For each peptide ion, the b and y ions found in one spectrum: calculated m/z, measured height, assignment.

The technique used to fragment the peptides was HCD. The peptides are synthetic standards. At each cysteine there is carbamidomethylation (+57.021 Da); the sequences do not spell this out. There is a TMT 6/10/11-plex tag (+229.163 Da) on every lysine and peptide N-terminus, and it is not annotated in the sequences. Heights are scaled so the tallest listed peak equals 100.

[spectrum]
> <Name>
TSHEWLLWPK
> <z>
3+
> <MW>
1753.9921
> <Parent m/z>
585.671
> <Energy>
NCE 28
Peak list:
[1096.599, 7] b7
[983.515, 3] b6
[885.576, 3] y5
[870.431, 2] b5
[772.492, 10] y4
[684.351, 9] b4
[659.408, 25] y3
[641.843, 12] b8 2+
[555.309, 4] b3
[548.803, 49] b7 2+
[492.261, 90] b6 2+
[473.328, 100] y2
[435.719, 46] b5 2+
[376.276, 8] y1
[342.679, 8] b4 2+
[330.208, 4] y3 2+
[278.158, 1] b3 2+
[237.168, 7] y2 2+

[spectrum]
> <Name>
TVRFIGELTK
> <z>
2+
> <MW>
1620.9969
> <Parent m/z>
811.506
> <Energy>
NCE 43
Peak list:
[1246.736, 7] b9
[1145.688, 4] b8
[1036.624, 3] y7
[1032.604, 14] b7
[903.561, 3] b6
[889.556, 4] y6
[776.472, 13] y5
[733.456, 3] b4
[719.450, 3] y4
[590.407, 11] y3
[586.387, 21] b3
[477.323, 19] y2
[430.286, 43] b2
[376.276, 33] y1
[331.218, 100] b1

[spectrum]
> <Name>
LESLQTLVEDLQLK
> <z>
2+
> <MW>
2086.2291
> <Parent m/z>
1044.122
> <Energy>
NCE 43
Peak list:
[1470.825, 1] b11
[1357.741, 10] b10
[1287.772, 3] y9
[1242.714, 4] b9
[1186.724, 3] y8
[1113.672, 9] b8
[1073.640, 6] y7
[1014.603, 17] b7
[974.572, 8] y6
[901.519, 33] b6
[845.529, 9] y5
[800.472, 47] b5
[730.502, 25] y4
[672.413, 40] b4
[617.418, 18] y3
[559.329, 82] b3
[489.360, 49] y2
[472.297, 98] b2
[376.276, 100] y1
[343.254, 81] b1